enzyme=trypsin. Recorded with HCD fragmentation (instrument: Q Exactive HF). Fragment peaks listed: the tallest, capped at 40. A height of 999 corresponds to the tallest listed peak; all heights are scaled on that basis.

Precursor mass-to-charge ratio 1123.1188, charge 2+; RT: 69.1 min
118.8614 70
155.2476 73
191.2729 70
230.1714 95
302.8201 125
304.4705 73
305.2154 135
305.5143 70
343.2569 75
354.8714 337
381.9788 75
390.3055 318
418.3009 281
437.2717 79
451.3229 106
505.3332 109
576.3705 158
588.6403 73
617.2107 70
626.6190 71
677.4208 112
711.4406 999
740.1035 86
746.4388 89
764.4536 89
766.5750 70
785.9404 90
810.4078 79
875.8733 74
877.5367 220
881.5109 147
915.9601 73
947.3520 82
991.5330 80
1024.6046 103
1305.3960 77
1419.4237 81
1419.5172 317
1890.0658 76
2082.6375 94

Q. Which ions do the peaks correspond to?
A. y1 (451.32); y3 (711.44); b1 (418.30); b2 (505.33); b3 (576.37); b4 (677.42); b5 (764.45); b6 (877.54); b7 (1024.60); y5-CH4SO (881.51); b5-H2O (746.44); a1 (390.31); tag ion (305.22)

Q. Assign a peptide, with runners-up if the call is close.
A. [TMTpro]-ISATSIFFESM[Oxidation]PYK[TMTpro], firm

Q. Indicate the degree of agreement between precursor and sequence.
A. Theoretical m/z = 1123.1071, thus error = +10.4 ppm.

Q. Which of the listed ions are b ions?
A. b1, b2, b3, b4, b5, b6 and b7.